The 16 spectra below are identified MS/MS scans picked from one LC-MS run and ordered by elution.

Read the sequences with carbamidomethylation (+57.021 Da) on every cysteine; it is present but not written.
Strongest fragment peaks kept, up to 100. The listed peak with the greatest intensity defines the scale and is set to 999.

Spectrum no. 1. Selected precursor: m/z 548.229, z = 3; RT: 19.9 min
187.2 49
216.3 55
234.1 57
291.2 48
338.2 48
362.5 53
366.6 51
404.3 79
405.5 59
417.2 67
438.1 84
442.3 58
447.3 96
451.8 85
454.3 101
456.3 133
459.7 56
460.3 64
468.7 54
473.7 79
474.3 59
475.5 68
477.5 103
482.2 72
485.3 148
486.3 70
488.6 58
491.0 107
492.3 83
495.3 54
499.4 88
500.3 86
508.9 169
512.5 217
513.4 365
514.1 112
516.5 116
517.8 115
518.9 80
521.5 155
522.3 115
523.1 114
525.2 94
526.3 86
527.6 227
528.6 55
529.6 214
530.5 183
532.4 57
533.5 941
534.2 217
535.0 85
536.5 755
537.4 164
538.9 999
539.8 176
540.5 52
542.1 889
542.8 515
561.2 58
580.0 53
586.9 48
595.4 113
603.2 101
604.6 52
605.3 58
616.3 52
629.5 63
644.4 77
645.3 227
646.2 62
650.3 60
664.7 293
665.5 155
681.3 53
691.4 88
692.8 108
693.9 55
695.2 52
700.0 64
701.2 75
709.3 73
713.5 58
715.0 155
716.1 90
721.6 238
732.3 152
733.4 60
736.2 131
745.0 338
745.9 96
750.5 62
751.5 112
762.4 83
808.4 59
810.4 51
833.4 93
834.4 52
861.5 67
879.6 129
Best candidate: GPACHTGETSCFYR [secure]
Bond coverage: 9 of 13
Neutral mass: 1641.665 Da
Assignments:
mz,ion
338.2,y2
485.3,y3
645.3,y4
732.3,y5
833.4,y6
629.5,y10 2+
709.3,y11 2+
745.0,y12 2+
681.3,b7
810.4,b8
456.3,b9 2+
646.2,y4 M+1
733.4,y5 M+1
834.4,y6 M+1

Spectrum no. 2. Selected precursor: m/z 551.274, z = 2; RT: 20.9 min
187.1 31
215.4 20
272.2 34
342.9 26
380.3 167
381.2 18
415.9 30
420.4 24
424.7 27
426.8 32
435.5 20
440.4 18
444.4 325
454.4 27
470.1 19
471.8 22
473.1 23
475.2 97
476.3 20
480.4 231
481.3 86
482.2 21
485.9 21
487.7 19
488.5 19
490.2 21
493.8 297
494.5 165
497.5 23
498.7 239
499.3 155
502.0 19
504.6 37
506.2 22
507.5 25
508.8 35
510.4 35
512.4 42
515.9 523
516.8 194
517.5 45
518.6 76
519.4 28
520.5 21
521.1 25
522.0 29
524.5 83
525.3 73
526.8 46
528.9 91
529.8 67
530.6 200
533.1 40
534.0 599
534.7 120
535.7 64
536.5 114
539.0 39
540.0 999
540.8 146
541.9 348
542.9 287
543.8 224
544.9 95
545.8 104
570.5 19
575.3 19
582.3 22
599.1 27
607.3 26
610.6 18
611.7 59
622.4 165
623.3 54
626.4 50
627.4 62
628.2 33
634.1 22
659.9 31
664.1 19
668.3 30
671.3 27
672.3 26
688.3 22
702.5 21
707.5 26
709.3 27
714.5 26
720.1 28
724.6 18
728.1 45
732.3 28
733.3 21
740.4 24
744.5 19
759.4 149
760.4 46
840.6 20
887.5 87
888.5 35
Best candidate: DVGAHFSVNR [secure]
Bond coverage: 5 of 9
Species: Eubacterium limosum
Neutral mass: 1100.533 Da
Assignments:
mz,ion
475.2,y4
622.4,y5
759.4,y6
380.3,y6 2+
887.5,y8
444.4,y8 2+
493.8,y9 2+
480.4,b5
627.4,b6
187.1,a2
541.9,precursor-H2O 2+
476.3,y4 M+1
481.3,b5 M+1
623.3,y5 M+1
628.2,b6 M+1
760.4,y6 M+1
888.5,y8 M+1

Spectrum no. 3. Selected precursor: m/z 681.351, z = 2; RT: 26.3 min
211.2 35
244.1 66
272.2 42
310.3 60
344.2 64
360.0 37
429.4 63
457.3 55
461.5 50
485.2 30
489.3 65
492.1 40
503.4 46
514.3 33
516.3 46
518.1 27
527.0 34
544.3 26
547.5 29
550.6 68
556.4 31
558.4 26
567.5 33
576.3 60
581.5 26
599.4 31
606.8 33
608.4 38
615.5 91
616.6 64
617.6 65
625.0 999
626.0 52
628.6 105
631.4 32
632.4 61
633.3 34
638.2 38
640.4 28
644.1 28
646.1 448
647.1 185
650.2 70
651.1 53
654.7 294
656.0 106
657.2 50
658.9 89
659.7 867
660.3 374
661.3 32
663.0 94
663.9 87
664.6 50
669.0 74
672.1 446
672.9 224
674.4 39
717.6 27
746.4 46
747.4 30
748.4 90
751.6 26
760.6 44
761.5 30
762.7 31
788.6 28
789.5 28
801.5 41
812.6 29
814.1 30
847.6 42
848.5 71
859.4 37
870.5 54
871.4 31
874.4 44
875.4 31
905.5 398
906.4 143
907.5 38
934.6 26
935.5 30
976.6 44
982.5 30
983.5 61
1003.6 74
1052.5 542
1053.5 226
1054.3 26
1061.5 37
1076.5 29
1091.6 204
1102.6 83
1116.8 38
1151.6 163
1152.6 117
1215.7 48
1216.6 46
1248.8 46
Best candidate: IPVFGSEEEQVK [secure]
Bond coverage: 8 of 11
Neutral mass: 1360.687 Da
Assignments:
mz,ion
503.4,y4
632.4,y5
848.5,y7
905.5,y8
1052.5,y9
1151.6,y10
1248.8,y11
625.0,y11 2+
211.2,b2
310.3,b3
457.3,b4
514.3,b5
859.4,b8
1215.7,b11
615.5,y5-NH3
429.4,a4
672.1,precursor-H2O 2+
633.3,y5 M+1
906.4,y8 M+1
1053.5,y9 M+1
1152.6,y10 M+1
1216.6,b11 M+1

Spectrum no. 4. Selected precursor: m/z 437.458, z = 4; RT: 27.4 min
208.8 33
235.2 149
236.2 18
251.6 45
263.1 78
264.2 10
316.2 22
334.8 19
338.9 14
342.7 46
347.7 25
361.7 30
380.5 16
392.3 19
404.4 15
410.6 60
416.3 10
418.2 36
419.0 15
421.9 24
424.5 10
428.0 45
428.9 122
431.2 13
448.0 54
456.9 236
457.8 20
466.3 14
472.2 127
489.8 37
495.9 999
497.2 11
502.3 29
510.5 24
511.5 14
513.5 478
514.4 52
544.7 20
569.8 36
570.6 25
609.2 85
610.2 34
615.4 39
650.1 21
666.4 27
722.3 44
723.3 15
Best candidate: DFADCLIEDHDIRK [secure]
Bond coverage: 6 of 13
Species: Eubacterium limosum
Neutral mass: 1745.803 Da
Assignments:
mz,ion
456.9,y7 2+
513.5,y8 2+
569.8,y9 2+
472.2,y11 3+
495.9,y12 3+
263.1,b2
609.2,b5
722.3,b6
418.2,b7 2+
666.4,b11 2+
316.2,b3-H2O
235.2,a2
610.2,b5 M+1
723.3,b6 M+1

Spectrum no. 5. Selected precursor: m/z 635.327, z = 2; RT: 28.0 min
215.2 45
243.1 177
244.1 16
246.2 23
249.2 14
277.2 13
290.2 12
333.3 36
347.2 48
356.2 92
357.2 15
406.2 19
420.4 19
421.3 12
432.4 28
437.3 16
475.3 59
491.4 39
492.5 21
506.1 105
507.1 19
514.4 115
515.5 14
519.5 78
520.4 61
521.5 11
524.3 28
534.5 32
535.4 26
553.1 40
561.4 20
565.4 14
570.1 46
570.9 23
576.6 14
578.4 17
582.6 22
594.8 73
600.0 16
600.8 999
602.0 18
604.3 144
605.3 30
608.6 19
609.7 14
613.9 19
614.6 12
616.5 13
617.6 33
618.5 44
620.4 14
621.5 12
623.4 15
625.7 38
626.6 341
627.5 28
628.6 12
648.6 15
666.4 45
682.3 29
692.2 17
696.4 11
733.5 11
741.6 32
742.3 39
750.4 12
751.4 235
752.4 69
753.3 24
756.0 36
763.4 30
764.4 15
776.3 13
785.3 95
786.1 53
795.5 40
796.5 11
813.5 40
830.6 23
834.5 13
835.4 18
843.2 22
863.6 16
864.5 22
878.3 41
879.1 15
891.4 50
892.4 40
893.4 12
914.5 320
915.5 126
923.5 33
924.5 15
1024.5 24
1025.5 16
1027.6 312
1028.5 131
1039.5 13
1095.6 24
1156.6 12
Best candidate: IEIYFEQTAR [secure]
Bond coverage: 8 of 9
Neutral mass: 1268.639 Da
Assignments:
mz,ion
246.2,y2
347.2,y3
475.3,y4
604.3,y5
751.4,y6
914.5,y7
1027.6,y8
514.4,y8 2+
243.1,b2
356.2,b3
519.5,b4
666.4,b5
795.5,b6
923.5,b7
1024.5,b8
1095.6,b9
215.2,a2
491.4,a4
626.6,precursor-H2O 2+
357.2,b3 M+1
605.3,y5 M+1
752.4,y6 M+1
796.5,b6 M+1
915.5,y7 M+1
924.5,b7 M+1
1025.5,b8 M+1
1028.5,y8 M+1

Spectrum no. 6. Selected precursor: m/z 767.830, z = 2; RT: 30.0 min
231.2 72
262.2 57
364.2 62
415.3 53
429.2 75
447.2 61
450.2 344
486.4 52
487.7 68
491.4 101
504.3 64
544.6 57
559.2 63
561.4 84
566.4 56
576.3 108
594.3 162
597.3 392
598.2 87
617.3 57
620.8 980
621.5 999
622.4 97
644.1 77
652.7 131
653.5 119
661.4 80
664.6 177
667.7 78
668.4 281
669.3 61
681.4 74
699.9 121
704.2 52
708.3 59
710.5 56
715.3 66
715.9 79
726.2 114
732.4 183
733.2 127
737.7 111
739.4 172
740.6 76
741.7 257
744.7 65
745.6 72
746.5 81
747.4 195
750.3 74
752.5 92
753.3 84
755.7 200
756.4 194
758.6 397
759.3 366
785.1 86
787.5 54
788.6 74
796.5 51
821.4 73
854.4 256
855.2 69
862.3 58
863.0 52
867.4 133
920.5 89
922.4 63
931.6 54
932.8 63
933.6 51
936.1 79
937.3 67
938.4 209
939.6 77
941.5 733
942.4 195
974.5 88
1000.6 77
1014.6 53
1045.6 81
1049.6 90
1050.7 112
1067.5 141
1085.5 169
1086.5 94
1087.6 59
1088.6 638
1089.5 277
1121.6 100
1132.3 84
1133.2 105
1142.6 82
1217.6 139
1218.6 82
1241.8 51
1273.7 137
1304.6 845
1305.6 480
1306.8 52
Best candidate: MVSEFSDAAFGMDK [secure]
Bond coverage: 11 of 13
Species: Eubacterium limosum
Neutral mass: 1533.645 Da
Assignments:
mz,ion
262.2,y2
450.2,y4
597.3,y5
668.4,y6
739.4,y7
854.4,y8
941.5,y9
1088.6,y10
1217.6,y11
1304.6,y12
231.2,b2
447.2,b4
594.3,b5
681.4,b6
796.5,b7
867.4,b8
938.4,b9
1085.5,b10
1142.6,b11
1273.7,b12
429.2,b4-H2O
576.3,b5-H2O
920.5,b9-H2O
1067.5,b10-H2O
566.4,a5
758.6,precursor-H2O 2+
598.2,y5 M+1
669.3,y6 M+1
740.6,y7 M+1
855.2,y8 M+1
939.6,b9 M+1
942.4,y9 M+1
1086.5,b10 M+1
1089.5,y10 M+1
1218.6,y11 M+1
1305.6,y12 M+1

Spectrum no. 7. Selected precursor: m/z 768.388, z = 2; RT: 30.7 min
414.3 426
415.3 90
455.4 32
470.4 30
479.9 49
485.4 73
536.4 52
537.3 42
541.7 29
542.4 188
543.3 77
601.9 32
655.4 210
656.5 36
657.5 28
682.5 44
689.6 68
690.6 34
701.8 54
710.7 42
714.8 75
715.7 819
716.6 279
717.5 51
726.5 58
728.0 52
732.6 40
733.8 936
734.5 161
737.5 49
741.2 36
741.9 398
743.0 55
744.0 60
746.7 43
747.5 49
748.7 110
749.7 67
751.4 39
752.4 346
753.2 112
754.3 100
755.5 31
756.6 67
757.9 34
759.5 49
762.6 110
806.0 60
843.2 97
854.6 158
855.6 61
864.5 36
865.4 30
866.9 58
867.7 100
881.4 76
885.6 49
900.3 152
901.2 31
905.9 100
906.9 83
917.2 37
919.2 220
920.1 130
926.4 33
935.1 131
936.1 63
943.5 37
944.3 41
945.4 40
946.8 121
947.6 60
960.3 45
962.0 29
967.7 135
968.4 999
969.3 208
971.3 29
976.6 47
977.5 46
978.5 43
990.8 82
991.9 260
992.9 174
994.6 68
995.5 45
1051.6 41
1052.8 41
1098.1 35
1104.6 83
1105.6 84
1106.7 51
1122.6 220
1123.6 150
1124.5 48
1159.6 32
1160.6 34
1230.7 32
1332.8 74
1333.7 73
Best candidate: ASFACNMVLGAPIGK [probable]
Bond coverage: 8 of 14
Species: Eubacterium limosum
Neutral mass: 1534.761 Da
Assignments:
mz,ion
414.3,y4
485.4,y5
542.4,y6
655.4,y7
885.6,y9
1159.6,y11
1230.7,y12
881.4,b8
994.6,b9
1051.6,b10
1122.6,b11
1332.8,b13
737.5,y8-NH3
1104.6,b11-H2O
1105.6,b11-NH3
415.3,y4 M+1
543.3,y6 M+1
656.5,y7 M+1
995.5,b9 M+1
1106.7,b11-NH3 M+1
1123.6,b11 M+1
1333.7,b13 M+1

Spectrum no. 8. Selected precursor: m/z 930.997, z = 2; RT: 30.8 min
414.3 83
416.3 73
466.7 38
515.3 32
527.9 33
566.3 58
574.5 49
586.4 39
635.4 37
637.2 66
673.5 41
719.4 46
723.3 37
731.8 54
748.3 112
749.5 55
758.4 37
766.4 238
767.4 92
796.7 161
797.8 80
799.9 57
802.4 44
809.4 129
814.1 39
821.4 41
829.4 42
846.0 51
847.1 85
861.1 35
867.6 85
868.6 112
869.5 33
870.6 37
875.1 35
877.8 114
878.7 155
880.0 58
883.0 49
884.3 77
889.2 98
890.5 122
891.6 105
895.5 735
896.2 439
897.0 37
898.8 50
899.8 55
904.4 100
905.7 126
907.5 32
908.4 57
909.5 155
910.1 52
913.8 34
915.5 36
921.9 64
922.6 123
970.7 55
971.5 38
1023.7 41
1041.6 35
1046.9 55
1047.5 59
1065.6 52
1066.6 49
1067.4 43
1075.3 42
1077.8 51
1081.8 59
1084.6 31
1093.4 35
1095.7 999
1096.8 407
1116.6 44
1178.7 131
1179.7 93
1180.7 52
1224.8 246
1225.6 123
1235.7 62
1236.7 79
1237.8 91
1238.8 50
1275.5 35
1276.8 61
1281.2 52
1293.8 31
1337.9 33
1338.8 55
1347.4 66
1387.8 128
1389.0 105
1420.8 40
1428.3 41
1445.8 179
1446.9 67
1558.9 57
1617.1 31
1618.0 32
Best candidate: LMTQYEPTTPIAVIQR [secure]
Bond coverage: 7 of 15
Neutral mass: 1859.979 Da
Assignments:
mz,ion
416.3,y3
586.4,y5
796.7,y7
1095.7,y10
1224.8,y11
1387.8,y12
766.4,b6
1065.6,b9
1445.8,b13
1558.9,b14
1077.8,y10-H2O
748.3,b6-H2O
1047.5,b9-H2O
767.4,b6 M+1
797.8,y7 M+1
1096.8,y10 M+1
1225.6,y11 M+1
1446.9,b13 M+1

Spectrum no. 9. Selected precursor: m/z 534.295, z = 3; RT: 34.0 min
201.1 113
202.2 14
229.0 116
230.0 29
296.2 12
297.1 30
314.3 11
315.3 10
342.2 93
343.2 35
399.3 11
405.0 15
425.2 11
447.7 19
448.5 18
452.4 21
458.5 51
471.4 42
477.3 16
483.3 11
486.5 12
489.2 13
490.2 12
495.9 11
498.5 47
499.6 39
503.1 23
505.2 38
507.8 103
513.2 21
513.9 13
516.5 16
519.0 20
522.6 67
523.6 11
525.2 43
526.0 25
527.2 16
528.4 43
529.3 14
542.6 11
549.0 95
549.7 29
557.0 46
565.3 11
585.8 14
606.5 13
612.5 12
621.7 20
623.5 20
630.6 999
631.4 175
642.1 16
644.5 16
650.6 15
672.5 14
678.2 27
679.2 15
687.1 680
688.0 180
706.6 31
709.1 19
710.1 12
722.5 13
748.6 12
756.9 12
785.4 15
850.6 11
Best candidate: DLIYTTALLHDIGR [probable]
Bond coverage: 4 of 13
Neutral mass: 1599.863 Da
Assignments:
mz,ion
498.5,y9 2+
549.0,y10 2+
630.6,y11 2+
687.1,y12 2+
229.0,b2
342.2,b3
505.2,b4
201.1,a2
528.4,precursor-H2O 3+

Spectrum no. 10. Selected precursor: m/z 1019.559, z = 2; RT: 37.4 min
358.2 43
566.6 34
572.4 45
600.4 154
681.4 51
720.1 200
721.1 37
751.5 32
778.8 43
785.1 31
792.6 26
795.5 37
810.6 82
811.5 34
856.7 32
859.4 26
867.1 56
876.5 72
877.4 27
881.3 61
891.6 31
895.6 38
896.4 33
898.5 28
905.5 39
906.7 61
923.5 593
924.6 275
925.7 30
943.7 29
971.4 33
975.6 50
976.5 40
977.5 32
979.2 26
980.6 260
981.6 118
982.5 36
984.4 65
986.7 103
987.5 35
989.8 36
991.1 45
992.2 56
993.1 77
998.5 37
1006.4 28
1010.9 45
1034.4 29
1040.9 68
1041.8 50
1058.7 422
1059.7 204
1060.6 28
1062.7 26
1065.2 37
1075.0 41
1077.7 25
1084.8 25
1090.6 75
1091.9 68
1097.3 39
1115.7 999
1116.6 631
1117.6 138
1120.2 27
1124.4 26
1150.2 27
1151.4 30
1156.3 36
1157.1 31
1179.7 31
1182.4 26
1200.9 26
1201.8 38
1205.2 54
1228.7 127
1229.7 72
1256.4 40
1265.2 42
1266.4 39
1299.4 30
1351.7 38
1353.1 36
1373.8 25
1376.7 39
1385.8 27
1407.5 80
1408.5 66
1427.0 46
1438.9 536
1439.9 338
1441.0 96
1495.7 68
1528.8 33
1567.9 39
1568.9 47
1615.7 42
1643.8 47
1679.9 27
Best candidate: IEDIEPLIGPPIEQVFTK [secure]
Bond coverage: 8 of 17
Neutral mass: 2037.103 Da
Assignments:
mz,ion
751.5,y6
1058.7,y9
1115.7,y10
1228.7,y11
1438.9,y13
720.1,y13 2+
1567.9,y14
358.2,b3
600.4,b5
810.6,b7
923.5,b8
980.6,b9
1077.7,b10
905.5,b8-H2O
572.4,a5
895.6,a8
811.5,b7 M+1
924.6,b8 M+1
981.6,b9 M+1
1059.7,y9 M+1
1116.6,y10 M+1
1229.7,y11 M+1
1439.9,y13 M+1
1568.9,y14 M+1

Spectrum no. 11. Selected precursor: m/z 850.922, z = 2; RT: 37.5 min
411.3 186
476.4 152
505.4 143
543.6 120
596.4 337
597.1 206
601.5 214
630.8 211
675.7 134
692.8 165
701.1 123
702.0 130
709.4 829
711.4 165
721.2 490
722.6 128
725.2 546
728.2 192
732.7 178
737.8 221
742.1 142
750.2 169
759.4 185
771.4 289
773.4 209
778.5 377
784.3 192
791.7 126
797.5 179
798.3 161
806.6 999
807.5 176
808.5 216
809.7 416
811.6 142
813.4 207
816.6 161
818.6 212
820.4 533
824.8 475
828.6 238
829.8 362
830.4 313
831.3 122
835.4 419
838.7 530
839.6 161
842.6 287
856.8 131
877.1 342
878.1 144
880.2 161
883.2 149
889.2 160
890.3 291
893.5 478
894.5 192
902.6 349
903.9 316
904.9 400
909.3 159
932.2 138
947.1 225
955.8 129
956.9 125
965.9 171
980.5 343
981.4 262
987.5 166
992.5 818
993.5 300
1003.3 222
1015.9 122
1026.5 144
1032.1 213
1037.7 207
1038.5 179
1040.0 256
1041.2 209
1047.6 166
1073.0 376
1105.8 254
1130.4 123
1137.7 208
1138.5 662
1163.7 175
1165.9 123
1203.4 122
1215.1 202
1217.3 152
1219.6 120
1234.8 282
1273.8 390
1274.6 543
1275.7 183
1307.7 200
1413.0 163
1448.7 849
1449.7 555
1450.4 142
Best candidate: NSPEPPVTAVLEDVYA [probable]
Bond coverage: 7 of 15
Neutral mass: 1699.829 Da
Assignments:
mz,ion
596.4,y5
709.4,y6
808.5,y7
980.5,y9
1273.8,y12
721.2,b7
893.5,b9
992.5,b10
1234.8,b12
1448.7,b14
411.3,b4-NH3
894.5,b9 M+1
981.4,y9 M+1
993.5,b10 M+1
1449.7,b14 M+1

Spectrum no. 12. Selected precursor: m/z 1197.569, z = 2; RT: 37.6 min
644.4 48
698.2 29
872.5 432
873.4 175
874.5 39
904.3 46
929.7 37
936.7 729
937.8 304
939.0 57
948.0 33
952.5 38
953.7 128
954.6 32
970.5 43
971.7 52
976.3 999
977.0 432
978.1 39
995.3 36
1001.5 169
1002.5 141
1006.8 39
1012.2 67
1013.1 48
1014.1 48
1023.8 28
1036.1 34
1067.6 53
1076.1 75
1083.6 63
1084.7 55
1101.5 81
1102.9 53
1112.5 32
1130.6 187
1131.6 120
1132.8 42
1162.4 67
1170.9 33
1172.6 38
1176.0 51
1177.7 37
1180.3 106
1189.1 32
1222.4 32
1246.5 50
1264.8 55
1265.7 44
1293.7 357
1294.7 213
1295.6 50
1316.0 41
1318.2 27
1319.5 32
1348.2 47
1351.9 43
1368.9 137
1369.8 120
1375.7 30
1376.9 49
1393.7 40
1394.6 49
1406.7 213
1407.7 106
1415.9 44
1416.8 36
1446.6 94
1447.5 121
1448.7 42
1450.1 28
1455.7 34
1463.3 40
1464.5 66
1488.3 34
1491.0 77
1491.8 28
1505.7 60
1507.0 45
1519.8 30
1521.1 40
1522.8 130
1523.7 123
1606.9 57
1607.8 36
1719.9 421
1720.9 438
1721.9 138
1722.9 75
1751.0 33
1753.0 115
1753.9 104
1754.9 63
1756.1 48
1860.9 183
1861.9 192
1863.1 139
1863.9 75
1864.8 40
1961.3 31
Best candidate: EDMLGQNSLLYEEPMNLIER [secure]
Bond coverage: 10 of 19
Neutral mass: 2393.123 Da
Assignments:
mz,ion
644.4,y5
872.5,y7
1001.5,y8
1130.6,y9
1293.7,y10
1406.7,y11
1519.8,y12
1606.9,y13
1720.9,y14
953.7,y16 2+
1101.5,b10
1393.7,b12
1522.8,b13
1751.0,b15
1112.5,y9-H2O
970.5,b9-H2O
1083.6,b10-H2O
1375.7,b12-H2O
1505.7,b13-NH3
873.4,y7 M+1
1131.6,y9 M+1
1294.7,y10 M+1
1407.7,y11 M+1
1523.7,b13 M+1
1607.8,y13 M+1
1721.9,y14 M+1

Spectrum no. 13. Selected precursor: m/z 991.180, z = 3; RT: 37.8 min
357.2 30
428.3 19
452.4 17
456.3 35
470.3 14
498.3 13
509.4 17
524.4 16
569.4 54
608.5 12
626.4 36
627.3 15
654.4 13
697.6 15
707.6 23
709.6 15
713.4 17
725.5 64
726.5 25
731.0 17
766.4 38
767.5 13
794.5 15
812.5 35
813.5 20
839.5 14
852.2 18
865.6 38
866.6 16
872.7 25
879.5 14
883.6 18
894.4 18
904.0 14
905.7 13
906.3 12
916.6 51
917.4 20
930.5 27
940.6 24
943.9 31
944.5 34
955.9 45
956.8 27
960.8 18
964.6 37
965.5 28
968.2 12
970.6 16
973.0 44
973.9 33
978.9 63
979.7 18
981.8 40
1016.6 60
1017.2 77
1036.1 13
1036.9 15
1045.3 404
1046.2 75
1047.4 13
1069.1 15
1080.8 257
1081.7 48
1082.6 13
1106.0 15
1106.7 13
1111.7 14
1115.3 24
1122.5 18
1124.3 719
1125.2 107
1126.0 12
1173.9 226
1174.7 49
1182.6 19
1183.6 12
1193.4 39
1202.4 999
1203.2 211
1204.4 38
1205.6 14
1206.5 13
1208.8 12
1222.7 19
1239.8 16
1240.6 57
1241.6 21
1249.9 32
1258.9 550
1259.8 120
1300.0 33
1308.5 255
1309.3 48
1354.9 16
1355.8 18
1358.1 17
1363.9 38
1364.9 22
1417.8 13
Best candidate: AADVVLGVSAGSIEELHDTVEKIEAAGYK [secure]
Bond coverage: 10 of 28
Neutral mass: 2970.518 Da
Assignments:
mz,ion
916.6,y16 2+
973.0,y17 2+
1016.6,y18 2+
1045.3,y19 2+
1080.8,y20 2+
1124.3,y21 2+
1173.9,y22 2+
1202.4,y23 2+
1258.9,y24 2+
1308.5,y25 2+
357.2,b4
456.3,b5
569.4,b6
725.5,b8
812.5,b9
940.6,b11
726.5,b8 M+1
813.5,b9 M+1

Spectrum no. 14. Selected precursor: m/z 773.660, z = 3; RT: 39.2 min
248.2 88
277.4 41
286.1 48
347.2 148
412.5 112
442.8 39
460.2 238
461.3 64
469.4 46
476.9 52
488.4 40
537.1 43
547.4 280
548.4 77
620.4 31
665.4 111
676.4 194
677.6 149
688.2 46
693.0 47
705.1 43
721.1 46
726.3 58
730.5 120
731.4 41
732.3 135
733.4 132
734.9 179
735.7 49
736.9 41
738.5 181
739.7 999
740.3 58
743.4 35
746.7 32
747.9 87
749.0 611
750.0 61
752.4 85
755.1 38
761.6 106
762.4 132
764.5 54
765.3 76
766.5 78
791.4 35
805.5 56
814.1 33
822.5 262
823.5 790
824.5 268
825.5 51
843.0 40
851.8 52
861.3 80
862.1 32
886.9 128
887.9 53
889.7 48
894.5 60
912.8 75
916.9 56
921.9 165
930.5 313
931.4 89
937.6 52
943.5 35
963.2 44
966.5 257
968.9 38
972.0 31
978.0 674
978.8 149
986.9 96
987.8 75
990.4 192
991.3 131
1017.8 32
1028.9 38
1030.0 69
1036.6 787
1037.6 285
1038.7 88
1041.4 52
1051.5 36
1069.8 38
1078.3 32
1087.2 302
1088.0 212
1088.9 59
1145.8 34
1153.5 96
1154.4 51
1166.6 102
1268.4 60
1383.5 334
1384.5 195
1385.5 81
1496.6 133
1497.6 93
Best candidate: DEDQDEEEYDDIFESLVTK [secure]
Bond coverage: 13 of 18
Neutral mass: 2317.958 Da
Assignments:
mz,ion
248.2,y2
347.2,y3
460.2,y4
547.4,y5
676.4,y6
823.5,y7
412.5,y7 2+
1051.5,y9
1166.6,y10
665.4,y11 2+
732.3,b6
861.3,b7
990.4,b8
1153.5,b9
1268.4,b10
1383.5,b11
1496.6,b12
749.0,b12 2+
822.5,b13 2+
886.9,b14 2+
930.5,b15 2+
986.9,b16 2+
1036.6,b17 2+
1087.2,b18 2+
805.5,y7-H2O
739.7,b12-H2O 2+
978.0,b16-H2O 2+
461.3,y4 M+1
548.4,y5 M+1
824.5,y7 M+1
862.1,b7 M+1
991.3,b8 M+1
1154.4,b9 M+1
1384.5,b11 M+1
1497.6,b12 M+1

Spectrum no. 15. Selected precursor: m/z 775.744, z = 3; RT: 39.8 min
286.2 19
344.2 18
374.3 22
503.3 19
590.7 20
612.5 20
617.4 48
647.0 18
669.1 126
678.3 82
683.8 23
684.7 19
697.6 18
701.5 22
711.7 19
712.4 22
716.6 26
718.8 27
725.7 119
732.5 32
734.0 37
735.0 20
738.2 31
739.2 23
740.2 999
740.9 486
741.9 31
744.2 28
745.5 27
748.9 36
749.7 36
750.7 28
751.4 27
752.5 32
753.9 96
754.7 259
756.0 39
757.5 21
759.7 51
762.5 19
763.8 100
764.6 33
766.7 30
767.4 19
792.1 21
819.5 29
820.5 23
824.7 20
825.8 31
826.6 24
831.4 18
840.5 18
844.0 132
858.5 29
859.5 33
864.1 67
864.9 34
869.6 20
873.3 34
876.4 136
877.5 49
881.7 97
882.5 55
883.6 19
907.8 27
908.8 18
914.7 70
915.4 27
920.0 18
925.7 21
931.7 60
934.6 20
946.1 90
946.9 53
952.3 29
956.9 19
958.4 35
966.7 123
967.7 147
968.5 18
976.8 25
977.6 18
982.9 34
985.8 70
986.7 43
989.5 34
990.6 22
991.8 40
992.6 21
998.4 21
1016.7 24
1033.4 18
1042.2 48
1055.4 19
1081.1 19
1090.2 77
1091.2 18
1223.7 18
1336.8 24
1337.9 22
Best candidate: IETPALENIELLLGSDGGENLK [probable]
Bond coverage: 9 of 21
Neutral mass: 2324.210 Da
Assignments:
mz,ion
374.3,y3
617.4,y6
732.5,y7
819.5,y8
876.4,y9
989.5,y10
907.8,y17 2+
991.8,y19 2+
1042.2,y20 2+
1336.8,b12
669.1,b12 2+
725.7,b13 2+
753.9,b14 2+
858.5,y9-H2O
859.5,y9-NH3
967.7,b19-H2O 2+
877.5,y9 M+1
990.6,y10 M+1
1337.9,b12 M+1

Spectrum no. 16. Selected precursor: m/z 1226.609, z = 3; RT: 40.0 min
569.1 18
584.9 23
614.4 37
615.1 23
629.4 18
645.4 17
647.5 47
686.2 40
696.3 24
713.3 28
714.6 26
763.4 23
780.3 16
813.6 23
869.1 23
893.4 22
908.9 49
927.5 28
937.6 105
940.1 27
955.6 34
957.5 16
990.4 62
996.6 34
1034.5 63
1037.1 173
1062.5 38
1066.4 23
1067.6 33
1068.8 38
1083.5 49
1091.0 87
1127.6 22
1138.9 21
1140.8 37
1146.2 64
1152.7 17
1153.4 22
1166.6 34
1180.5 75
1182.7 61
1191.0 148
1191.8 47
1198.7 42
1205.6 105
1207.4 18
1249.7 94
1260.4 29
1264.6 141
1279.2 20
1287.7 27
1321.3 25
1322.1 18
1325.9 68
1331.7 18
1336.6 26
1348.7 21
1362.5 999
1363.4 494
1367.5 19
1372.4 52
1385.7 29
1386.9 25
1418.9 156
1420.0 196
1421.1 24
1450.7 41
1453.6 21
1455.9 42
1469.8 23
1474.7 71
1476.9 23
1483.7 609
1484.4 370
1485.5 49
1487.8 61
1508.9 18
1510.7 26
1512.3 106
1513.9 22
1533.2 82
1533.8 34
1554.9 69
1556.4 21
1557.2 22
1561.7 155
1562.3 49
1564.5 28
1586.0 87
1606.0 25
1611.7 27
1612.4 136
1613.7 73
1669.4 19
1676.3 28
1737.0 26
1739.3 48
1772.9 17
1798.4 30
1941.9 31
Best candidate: YYETGVELPVFTVIGCIGEAGEQVPEHQTVSLR [probable]
Bond coverage: 10 of 32
Neutral mass: 3676.805 Da
Assignments:
mz,ion
1737.0,y16
869.1,y16 2+
1191.0,y22 2+
1264.6,y23 2+
1362.5,y25 2+
1418.9,y26 2+
1483.7,y27 2+
1533.2,y28 2+
1561.7,y29 2+
1676.3,y31 2+
614.4,b5
713.3,b6
955.6,b8
1941.9,b17
1420.0,b26 2+
1533.8,y14-NH3
937.6,b8-H2O
1091.0,y20 2+ or b20-H2O 2+

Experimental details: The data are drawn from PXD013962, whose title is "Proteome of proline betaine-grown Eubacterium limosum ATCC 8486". Sampled organism(s): Eubacterium limosum. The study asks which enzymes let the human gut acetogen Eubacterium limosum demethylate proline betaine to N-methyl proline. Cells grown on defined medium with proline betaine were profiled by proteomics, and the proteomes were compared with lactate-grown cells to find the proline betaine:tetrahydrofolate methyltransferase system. Sample conditions: strain: ATCC 8486; material: cells; medium: defined medium with 50 mM proline betaine; treatment: growth substrate proline betaine. enzyme=trypsin. Instrument = Orbitrap Fusion. Fragment tolerance: 0.5 m/z.